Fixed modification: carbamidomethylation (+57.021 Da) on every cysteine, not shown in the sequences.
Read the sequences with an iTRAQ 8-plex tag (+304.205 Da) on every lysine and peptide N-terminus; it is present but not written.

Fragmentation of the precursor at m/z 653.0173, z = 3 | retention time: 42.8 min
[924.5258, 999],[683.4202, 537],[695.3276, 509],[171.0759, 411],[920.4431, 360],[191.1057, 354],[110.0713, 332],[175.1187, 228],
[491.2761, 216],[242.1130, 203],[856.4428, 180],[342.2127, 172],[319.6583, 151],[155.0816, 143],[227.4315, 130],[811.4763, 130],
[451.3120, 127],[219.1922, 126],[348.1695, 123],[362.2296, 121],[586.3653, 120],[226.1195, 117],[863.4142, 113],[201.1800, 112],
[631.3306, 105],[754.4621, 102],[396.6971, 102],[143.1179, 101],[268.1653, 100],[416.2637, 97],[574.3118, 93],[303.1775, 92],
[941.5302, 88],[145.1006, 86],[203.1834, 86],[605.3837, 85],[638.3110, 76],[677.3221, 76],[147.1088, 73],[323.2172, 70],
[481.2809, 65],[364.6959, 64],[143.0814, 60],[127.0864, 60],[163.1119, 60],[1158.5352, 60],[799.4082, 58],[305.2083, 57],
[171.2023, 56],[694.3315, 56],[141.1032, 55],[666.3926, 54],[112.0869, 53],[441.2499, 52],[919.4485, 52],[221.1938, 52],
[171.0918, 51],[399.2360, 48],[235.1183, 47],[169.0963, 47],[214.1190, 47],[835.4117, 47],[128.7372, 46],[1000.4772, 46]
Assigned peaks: 924.53 (y10), 683.42 (y7), 695.33 (b4), 171.08 (int(P[Oxidation]G)), 920.44 (b7), 175.12 (y1), 491.28 (b2), 242.11 (int(P[Oxidation]GA)), 856.44 (b7-CH4SO), 342.21 (y7^2), 155.08 (int(GP)), 811.48 (y9), 362.23 (b1), 586.37 (y6), 226.12 (int(GPA)), 863.41 (b6), 631.33 (b4-CH4SO), 754.46 (y8), 268.17 (int(PGL)), 416.26 (y4), 574.31 (b3-CH4SO), 303.18 (y3), 638.31 (b3), 677.32 (b4-H2O), 143.08 (int(P[Oxidation]G-CO)), 127.09 (int(GP-CO)), 141.10 (int(PA-CO)), 666.39 (y7-NH3), 112.09 (imm. R-NH3), 399.24 (y4-NH3), 169.10 (int(PA))
Assignment: GEM[Oxidation]GPAGIP[Oxidation]GAPGLLGAR, 0.90
Precursor mass error: -5.3 ppm
Cleavages seen: 14 of 17
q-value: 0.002
Measured neutral mass: 1956.030 Da
Order taken from the database: P5-A6, G13-L14, G16-A17

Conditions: The sample analysed here came from Capra hircus. Recorded for this sample: strain: Anhui white goat; material: ovary; itraq mix: prepubertal and pubertal ovaries. The proteins were cleaved with trypsin. Instrument: Q Exactive HF.